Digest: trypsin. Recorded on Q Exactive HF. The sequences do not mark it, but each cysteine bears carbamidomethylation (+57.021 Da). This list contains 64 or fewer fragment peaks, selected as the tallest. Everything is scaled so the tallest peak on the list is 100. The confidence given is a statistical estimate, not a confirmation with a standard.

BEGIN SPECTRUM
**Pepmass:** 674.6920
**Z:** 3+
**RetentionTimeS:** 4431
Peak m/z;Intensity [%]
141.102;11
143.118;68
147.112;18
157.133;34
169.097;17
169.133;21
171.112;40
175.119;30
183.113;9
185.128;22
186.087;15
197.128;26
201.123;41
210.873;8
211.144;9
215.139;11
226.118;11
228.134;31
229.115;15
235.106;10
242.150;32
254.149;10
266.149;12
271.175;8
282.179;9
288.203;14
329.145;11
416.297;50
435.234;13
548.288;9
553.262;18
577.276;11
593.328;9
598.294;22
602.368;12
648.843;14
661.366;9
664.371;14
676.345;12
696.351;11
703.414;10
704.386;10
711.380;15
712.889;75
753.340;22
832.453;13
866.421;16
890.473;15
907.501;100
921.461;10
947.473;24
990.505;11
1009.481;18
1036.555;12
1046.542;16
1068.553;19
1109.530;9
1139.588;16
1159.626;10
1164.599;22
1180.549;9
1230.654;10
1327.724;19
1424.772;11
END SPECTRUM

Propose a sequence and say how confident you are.
GIGAGAGNPPALVDETADIRK
Match confidence: firm, 99%
Runners-up: none found

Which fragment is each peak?
ion	m/z
y1	147.112
y3	416.297
y5	602.368
y6	703.414
y7	832.453
y8	947.473
y9	1046.542
y10	1159.626
y11	1230.654
y12	1327.724
y12²⁺	664.371
y13	1424.772
y13²⁺	712.889
b2	171.112
b3	228.134
b8	598.294
y13-NH3²⁺	704.386
a2	143.118
int. GAG	186.087
int. IGA	242.150
int. PPA	266.149
int. PAL	282.179
int. PPALVD	593.328

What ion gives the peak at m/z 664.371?
Peak m/z 664.371 -> y12²⁺: the last 12 residues (PALVDETADIRK), charge 2+.

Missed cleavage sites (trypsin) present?
No cut occurred after R20, so the count is 1.

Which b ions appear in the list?
b2, b3 and b8.